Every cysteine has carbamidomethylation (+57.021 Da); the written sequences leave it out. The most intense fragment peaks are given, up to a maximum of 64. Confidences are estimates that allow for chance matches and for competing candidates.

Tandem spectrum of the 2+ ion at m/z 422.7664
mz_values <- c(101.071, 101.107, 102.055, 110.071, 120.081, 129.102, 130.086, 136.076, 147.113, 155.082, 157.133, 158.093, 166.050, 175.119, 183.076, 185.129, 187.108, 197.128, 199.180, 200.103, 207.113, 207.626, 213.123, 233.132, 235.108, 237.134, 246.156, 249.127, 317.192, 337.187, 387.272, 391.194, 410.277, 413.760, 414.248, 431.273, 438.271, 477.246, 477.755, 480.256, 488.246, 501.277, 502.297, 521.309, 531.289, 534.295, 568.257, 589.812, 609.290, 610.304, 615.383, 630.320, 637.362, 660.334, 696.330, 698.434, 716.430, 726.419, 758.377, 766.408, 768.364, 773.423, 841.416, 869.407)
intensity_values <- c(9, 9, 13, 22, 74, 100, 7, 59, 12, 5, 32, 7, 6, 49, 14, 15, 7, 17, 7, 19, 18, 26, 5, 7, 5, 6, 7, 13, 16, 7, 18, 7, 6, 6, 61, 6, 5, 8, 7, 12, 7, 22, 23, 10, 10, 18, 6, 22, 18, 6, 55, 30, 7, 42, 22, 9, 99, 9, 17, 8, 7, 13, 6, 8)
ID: KTIDVLR (almost certain, 98%)
Modified residues: none; Chemical formula: C37H69N11O11; Intensity explained: 27%; Bond coverage: 5 of 6; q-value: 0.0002; Order not shown by the fragments: V5-L6
Labelled peaks: 101.107: a1 | 158.093: y1-NH3 | 175.119: y1 | 213.123: b2-NH3 | 387.272: y3 | 413.760: precursor-H2O 2+ | 414.248: precursor-NH3 2+ | 502.297: y4 | 615.383: y5 | 716.430: y6

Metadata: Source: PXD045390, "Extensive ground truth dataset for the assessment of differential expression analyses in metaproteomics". Digestion enzyme: trypsin. Peptides were fragmented with HCD and the spectra were recorded on Orbitrap Exploris 480.